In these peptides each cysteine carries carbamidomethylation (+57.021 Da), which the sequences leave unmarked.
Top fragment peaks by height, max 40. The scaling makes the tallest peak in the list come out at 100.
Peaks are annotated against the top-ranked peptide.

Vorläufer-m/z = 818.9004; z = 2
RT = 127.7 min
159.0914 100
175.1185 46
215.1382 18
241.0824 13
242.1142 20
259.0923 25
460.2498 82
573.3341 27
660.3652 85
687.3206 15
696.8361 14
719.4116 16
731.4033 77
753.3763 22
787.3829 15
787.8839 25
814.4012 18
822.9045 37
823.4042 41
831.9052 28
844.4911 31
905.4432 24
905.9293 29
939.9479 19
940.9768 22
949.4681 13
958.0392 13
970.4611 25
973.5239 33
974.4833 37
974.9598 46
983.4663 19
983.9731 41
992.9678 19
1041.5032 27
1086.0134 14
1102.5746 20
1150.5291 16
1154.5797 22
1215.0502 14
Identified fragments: {"175.1185": "y1", "1041.5032": "y9", "970.4611": "y8", "1154.5797": "y10"}
Sequence: TAFYLADFFVSEAR
Conf.: fairly confident, 90%
Modified residues: none
Elemental formula: C78H109N17O22
Precursor error: -4.3 ppm
Backbone bonds with an ion: 4 of 13
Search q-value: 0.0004
Another precursor seems to contribute: ETSSALTHAGAHLDLSAFSSWEELASLGLDR, charge 4, m/z 818.65; its peaks: y4 460.2498, y5 573.3341, y6 660.3652, y7 731.4033, y8 844.4911, y10 1102.5746

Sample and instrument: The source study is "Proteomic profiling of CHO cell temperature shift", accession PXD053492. Sample organism: Cricetulus griseus. Sample details: strain: CHO-K1 (monoclonal antibody producing); material: cells; medium: SFM-II; treatment: 37 °C (no shift). Digested with trypsin. Fragmentation: HCD; instrument: Orbitrap Eclipse.